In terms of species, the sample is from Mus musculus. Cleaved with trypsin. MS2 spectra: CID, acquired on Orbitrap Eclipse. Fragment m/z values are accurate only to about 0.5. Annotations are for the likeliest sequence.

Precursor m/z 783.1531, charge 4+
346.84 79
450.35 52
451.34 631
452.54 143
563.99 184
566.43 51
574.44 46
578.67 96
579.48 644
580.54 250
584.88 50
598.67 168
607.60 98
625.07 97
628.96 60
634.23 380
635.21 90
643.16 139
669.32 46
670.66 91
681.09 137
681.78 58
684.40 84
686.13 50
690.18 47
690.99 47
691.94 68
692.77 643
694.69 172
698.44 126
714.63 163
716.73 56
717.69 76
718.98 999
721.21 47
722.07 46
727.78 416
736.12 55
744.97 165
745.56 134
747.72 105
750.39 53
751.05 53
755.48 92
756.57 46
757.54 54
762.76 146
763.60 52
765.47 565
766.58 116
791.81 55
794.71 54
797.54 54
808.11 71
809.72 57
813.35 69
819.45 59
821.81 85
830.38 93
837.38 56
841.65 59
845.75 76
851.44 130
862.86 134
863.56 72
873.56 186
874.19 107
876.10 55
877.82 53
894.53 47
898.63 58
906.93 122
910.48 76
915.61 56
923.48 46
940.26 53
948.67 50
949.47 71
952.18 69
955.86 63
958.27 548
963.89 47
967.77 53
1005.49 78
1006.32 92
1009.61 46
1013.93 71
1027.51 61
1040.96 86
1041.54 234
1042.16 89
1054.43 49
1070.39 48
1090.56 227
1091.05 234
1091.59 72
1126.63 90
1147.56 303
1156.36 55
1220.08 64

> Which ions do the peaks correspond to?
451.34: y1; 579.48: y2; 862.86: y5; 1147.56: y8; 681.09: y10^2+; 830.38: y13^2+; 873.56: y14^2+; 821.81: b18^2+; 634.23: b14-H2O^2+; 727.78: b16-H2O^2+; 692.77: y3 or b15^2+; 580.54: y2 13C

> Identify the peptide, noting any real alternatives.
[Acetyl]-SEPGGGEDGSAGLEVSAVQNVADVAVLQK[TMTpro] (confidence 0.99)

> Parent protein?
Cytoplasmic dynein 1 heavy chain 1 (Dync1h1, Q9JHU4), residues 2 to 30; the same sequence is also encoded elsewhere (other genes: 1).